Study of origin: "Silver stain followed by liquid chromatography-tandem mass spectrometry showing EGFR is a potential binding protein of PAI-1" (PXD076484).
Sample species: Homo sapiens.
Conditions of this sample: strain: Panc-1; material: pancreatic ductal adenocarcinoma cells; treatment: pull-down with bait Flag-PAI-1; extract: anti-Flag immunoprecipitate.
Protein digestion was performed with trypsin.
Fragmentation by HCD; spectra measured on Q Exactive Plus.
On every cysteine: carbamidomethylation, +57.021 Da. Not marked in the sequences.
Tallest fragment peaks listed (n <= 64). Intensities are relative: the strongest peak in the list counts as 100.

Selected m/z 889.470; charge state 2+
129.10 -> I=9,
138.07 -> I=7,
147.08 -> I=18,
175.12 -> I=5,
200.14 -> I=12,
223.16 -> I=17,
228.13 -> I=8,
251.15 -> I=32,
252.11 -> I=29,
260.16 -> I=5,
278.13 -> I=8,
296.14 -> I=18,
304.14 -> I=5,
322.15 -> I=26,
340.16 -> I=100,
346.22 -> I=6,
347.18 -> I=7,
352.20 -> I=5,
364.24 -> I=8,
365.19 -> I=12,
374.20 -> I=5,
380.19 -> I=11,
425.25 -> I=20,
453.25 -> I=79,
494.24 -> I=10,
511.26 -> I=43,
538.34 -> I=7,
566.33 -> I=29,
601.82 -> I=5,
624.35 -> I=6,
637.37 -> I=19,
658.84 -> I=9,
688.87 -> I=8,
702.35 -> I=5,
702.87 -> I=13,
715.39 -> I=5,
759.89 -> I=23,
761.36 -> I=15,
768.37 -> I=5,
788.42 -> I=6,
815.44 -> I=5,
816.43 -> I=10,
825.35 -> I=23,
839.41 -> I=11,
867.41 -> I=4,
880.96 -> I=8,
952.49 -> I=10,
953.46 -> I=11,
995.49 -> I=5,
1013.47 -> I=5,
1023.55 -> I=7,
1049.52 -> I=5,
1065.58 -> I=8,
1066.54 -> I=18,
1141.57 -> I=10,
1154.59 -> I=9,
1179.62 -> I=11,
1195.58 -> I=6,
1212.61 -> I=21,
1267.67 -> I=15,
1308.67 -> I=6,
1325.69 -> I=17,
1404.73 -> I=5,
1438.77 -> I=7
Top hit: TTHLIAKEEMIHNLQ (confident)
PTMs: none
Formula: C77H128N22O24S
Calculated monoisotopic mass: 1776.9193 Da
Explained intensity: 73%
Bonds covered: 12 of 14
Protein: 26S proteasome non-ATPase regulatory subunit 12 (PSMD12, O00232)
Precursor neutral mass: 1776.925 Da
Order not shown by the fragments: none
Annotated peaks: y1 at 147.08; y2 at 260.16; y3 at 374.20; y4 at 511.26; y5 at 624.35; y8 at 1013.47; y9 at 1141.57; y10 at 1212.61; y11 at 1325.69; y12 at 1438.77; y13^2+ at 788.42; b3 at 340.16; b4 at 453.25; b5 at 566.33; b6 at 637.37; b9 at 1023.55; b10 at 1154.59; b11 at 1267.67; b12 at 1404.73; b12^2+ at 702.87; b13^2+ at 759.89; b14^2+ at 816.43; y4-NH3 at 494.24; y7-NH3 at 867.41; y10-NH3 at 1195.58; y11-NH3 at 1308.67; b3-H2O at 322.15; a4 at 425.25; a5 at 538.34; p-NH3^2+ at 880.96; internal AK at 200.14; internal HL-CO at 223.16; internal NL at 228.13; internal HL at 251.15; internal HN at 252.11; internal THL at 352.20; internal HLI at 364.24; internal IHN at 365.19